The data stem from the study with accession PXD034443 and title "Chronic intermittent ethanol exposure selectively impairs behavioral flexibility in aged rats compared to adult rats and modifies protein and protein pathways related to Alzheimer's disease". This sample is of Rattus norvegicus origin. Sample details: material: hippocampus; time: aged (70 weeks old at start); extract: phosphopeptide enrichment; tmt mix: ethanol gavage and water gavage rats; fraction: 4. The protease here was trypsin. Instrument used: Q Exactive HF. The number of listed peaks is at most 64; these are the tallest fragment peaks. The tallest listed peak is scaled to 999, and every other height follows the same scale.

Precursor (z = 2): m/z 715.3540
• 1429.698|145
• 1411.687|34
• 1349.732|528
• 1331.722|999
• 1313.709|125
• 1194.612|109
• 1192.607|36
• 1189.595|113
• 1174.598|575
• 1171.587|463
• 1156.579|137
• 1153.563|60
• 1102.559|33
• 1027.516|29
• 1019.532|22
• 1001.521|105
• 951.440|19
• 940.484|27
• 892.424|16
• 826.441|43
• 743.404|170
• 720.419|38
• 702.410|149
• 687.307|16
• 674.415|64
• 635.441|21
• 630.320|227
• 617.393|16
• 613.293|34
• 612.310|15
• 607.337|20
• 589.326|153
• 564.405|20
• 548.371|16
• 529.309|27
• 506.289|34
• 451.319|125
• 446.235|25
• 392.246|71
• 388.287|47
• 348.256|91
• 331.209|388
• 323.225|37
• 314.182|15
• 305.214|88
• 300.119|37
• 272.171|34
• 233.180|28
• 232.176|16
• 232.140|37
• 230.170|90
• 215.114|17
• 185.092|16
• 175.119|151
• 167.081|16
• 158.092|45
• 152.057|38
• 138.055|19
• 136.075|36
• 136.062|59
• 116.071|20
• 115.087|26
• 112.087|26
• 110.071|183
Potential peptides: {"[TMTpro]-SNT[Phospho]LPSDVGR": "99%"}
Modifications: a TMTpro tag on the N-terminus and phosphorylation on T3 | Calculated mass: 1428.6935 Da | Explained intensity: 31% | Cleavages seen: 8 of 9 | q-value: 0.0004 | Protein match: Glutamate receptor-interacting protein 1 (Grip1, P97879) | Location: 954-963 | Organism: Rattus norvegicus | Neutral mass: 1428.693 Da | Order not shown by the fragments: P5-S6
Annotated peaks:
  331.209 y3+
  630.320 y6+
  743.404 y7+
  589.326 b3-H3PO4+
  175.119 y1+
  702.410 b4-H3PO4+
  1429.698 parent+
  1001.521 b7-H3PO4+
  305.214 cleaved tag
  392.246 b1+
  158.092 y1-NH3+
  826.441 y8-H3PO4+
  232.140 y2+
  300.119 int. PSD
  506.289 b2+
  613.293 y6-NH3+
  940.484 y9-H3PO4+
  112.087 immonium R-NH3
  446.235 y4+
  215.114 y2-NH3+
  687.307 b3+
  314.182 y3-NH3+
  612.310 y6-H2O+